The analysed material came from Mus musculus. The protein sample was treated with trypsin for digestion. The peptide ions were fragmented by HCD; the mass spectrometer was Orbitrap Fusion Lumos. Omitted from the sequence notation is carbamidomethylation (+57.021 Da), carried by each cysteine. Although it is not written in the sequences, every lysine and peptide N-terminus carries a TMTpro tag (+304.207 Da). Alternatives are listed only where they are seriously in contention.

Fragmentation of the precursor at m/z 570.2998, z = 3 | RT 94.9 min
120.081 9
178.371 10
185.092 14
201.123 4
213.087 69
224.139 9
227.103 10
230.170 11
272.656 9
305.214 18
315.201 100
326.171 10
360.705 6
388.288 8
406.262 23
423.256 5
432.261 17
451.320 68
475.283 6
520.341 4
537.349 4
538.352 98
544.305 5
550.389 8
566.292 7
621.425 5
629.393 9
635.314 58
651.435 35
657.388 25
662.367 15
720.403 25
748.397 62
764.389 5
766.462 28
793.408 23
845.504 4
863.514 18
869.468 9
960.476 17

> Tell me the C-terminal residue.
Lysine, symbol K.

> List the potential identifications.
TCS[Phospho]LPDLSK (prob. 99%)

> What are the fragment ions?
185.09 is int. PD-CO, 201.12 is int. LS, 213.09 is int. PD, 305.21 is cleaved tag, 326.17 is int. LPD, 406.26 is b1, 423.26 is y5-H2O 2+, 432.26 is y5 2+, 451.32 is y1, 520.34 is y2-H2O, 538.35 is y2, 566.29 is b2, 635.31 is b3-H3PO4, 651.44 is y3, 748.40 is b4-H3PO4, 766.46 is y4, 845.50 is y5-H2O, 863.51 is y5, 960.48 is b6-H3PO4

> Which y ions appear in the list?
y1, y2, y3, y4 and y5.

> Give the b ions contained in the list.
b1 and b2.

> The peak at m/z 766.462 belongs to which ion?
m/z 766.462 = y4; the last 4 residues (DLSK), charge 1+.